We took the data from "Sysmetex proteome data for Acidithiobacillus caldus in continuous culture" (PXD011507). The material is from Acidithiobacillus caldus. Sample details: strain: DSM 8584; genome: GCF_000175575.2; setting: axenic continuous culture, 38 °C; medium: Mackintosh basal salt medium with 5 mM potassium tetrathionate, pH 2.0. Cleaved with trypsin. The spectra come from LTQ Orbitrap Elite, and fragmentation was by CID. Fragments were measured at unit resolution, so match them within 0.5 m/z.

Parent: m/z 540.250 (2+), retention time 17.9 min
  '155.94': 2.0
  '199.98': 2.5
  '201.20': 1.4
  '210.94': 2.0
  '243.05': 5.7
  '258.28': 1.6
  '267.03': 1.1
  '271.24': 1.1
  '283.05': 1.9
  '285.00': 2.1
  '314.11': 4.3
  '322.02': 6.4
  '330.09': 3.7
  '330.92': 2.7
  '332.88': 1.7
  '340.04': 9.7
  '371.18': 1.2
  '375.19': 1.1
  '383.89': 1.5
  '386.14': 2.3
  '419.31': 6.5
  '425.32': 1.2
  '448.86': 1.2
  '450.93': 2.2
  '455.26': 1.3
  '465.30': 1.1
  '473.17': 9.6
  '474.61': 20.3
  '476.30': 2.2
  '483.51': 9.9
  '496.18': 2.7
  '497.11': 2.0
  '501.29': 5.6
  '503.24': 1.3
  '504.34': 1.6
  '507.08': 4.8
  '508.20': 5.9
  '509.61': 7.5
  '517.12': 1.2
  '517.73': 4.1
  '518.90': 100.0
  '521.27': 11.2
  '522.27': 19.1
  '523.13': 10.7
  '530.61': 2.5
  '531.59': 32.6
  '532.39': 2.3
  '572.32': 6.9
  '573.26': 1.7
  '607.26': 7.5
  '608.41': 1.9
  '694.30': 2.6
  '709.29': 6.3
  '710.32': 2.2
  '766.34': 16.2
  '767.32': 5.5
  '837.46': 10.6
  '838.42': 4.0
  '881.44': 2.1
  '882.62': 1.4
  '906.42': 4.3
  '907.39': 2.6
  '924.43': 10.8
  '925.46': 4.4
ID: [+43.0058]-AQAGHVSTEH
How sure: probable
Not ruled out: nothing close
Calculated monoisotopic mass: 1078.4792 Da; Bonds covered: 9 of 9; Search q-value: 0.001; Protein: Lipopolysaccharide assembly protein A domain-containing protein (BAE27_10065, A0A1E7YLX9); Neutral mass: 1078.485 Da; Order not fixed by the main ion series: none
Labelled peaks:
  '155.94': 2.0 = none
  '199.98': 2.5 = none
  '201.20': 1.4 = none
  '210.94': 2.0 = none
  '243.05': 5.7 = b2
  '258.28': 1.6 = none
  '267.03': 1.1 = none
  '271.24': 1.1 = none
  '283.05': 1.9 = none
  '285.00': 2.1 = y2
  '314.11': 4.3 = b3
  '322.02': 6.4 = none
  '330.09': 3.7 = none
  '330.92': 2.7 = none
  '332.88': 1.7 = none
  '340.04': 9.7 = none
  '371.18': 1.2 = none
  '375.19': 1.1 = none
  '383.89': 1.5 = none
  '386.14': 2.3 = y3
  '419.31': 6.5 = y8²⁺
  '425.32': 1.2 = none
  '448.86': 1.2 = none
  '450.93': 2.2 = none
  '455.26': 1.3 = none
  '465.30': 1.1 = none
  '473.17': 9.6 = y4
  '474.61': 20.3 = none
  '476.30': 2.2 = none
  '483.51': 9.9 = y9²⁺
  '496.18': 2.7 = none
  '497.11': 2.0 = none
  '501.29': 5.6 = none
  '503.24': 1.3 = none
  '504.34': 1.6 = none
  '507.08': 4.8 = none
  '508.20': 5.9 = b5
  '509.61': 7.5 = none
  '517.12': 1.2 = none
  '517.73': 4.1 = none
  '518.90': 100.0 = none
  '521.27': 11.2 = none
  '522.27': 19.1 = none
  '523.13': 10.7 = none
  '530.61': 2.5 = none
  '531.59': 32.6 = prec-H2O²⁺
  '532.39': 2.3 = none
  '572.32': 6.9 = y5
  '573.26': 1.7 = y5+i
  '607.26': 7.5 = b6
  '608.41': 1.9 = b6+i
  '694.30': 2.6 = b7
  '709.29': 6.3 = y6
  '710.32': 2.2 = y6+i
  '766.34': 16.2 = y7
  '767.32': 5.5 = none
  '837.46': 10.6 = y8
  '838.42': 4.0 = y8+i
  '881.44': 2.1 = none
  '882.62': 1.4 = none
  '906.42': 4.3 = b9-H2O
  '907.39': 2.6 = none
  '924.43': 10.8 = b9
  '925.46': 4.4 = b9+i